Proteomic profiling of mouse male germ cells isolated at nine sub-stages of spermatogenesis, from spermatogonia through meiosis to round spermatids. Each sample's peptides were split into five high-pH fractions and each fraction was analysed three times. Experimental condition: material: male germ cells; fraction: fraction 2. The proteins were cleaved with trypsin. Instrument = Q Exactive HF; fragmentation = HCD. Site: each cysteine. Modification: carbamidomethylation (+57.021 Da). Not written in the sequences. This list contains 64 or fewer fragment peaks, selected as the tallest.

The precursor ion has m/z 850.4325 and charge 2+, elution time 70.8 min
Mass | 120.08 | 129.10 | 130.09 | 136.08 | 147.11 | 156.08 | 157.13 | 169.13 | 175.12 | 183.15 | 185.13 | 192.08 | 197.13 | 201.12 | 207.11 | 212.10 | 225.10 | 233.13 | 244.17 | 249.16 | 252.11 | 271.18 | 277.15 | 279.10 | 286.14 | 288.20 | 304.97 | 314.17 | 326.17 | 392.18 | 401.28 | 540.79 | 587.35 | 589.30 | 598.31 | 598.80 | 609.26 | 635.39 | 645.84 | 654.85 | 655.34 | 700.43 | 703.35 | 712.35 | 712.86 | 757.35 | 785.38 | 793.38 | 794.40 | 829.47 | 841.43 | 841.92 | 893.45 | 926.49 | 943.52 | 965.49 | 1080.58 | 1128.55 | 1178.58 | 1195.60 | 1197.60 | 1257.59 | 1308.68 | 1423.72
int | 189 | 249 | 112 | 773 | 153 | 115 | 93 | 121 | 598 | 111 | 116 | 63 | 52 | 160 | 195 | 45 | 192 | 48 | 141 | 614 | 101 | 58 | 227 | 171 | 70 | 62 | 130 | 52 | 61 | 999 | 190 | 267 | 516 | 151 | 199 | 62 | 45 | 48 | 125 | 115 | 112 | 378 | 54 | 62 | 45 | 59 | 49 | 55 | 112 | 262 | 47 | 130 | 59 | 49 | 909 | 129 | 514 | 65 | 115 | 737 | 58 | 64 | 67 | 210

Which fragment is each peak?
175.12: y1 | 288.20: y2 | 401.28: y3 | 587.35: y5 | 700.43: y6 | 829.47: y7 | 943.52: y8 | 1080.58: y9 | 540.79: y9²⁺ | 1195.60: y10 | 598.31: y10²⁺ | 1308.68: y11 | 654.85: y11²⁺ | 1423.72: y12 | 712.35: y12²⁺ | 277.15: b2 | 392.18: b3 | 757.35: b6 | 271.18: y2-NH3 | 926.49: y8-NH3 | 1178.58: y10-NH3 | 589.30: y10-H2O²⁺ | 645.84: y11-H2O²⁺ | 703.35: y12-H2O²⁺ | 785.38: y13-NH3²⁺ | 249.16: a2 | 841.43: precursor-H2O²⁺ | 841.92: precursor-NH3²⁺ | 252.11: HN internal | 279.10: YD internal | 136.08: imm. Y

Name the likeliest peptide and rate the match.
LYDLN[Deamidated]HNEIGELIR 99%

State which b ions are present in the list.
b2, b3 and b6.